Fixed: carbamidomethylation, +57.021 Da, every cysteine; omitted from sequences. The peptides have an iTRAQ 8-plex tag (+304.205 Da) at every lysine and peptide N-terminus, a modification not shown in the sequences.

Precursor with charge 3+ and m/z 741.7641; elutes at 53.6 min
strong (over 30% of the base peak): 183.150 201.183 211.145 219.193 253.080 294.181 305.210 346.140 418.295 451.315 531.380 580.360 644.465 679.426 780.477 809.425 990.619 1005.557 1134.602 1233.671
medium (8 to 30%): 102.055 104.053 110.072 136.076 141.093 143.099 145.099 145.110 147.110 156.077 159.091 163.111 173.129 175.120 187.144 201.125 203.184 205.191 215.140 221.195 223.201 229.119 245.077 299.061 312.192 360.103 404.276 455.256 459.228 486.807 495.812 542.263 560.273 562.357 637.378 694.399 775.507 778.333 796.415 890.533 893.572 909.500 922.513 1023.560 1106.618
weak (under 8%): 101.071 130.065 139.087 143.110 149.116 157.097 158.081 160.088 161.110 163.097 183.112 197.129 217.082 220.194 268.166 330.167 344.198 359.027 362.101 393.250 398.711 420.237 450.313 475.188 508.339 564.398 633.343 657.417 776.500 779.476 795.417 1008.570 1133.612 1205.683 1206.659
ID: LILMDDEVPITVEK
Estimated confidence: 99%
Modified residues: only the fixed ones
Molecular formula: C86[13C]14H171N21[15N]2O30S
Calculated monoisotopic mass: 2222.2693 Da
Precursor error: +0.5 ppm
Matched intensity: 43%
Protein: Large ribosomal subunit protein P1 (C7M84_013209, A0A423SWS8)
Organism: Penaeus vannamei
Precursor neutral mass: 2222.270 Da
Specificity: one end was not made by the enzyme
Residues the ladder does not order: none
Fragment ions: 451.315: y1+, 580.360: y2+, 679.426: y3+, 780.477: y4+, 893.572: y5+, 990.619: y6+, 495.812: y6++, 418.295: b1+, 531.380: b2+, 644.465: b3+, 775.507: b4+, 890.533: b5+, 1005.557: b6+, 1134.602: b7+, 1233.671: b8+, 562.357: y2-H2O+, 486.807: y6-H2O++, 1205.683: a8+, 294.181: int. PIT-H2O, 312.192: int. PIT, 330.167: int. TVE, 360.103: int. DDE, 362.101: int. MDD, 475.188: int. LMDD, 102.055: imm(E), 104.053: imm(M)

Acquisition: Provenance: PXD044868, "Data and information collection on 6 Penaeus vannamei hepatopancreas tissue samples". The sample was taken from Penaeus vannamei. Recorded for this sample: material: hepatopancreas; treatment: white spot syndrome virus infection; time: 12 h post infection. Peptides were produced with trypsin as the protease. Instrument for these spectra: Q Exactive HF.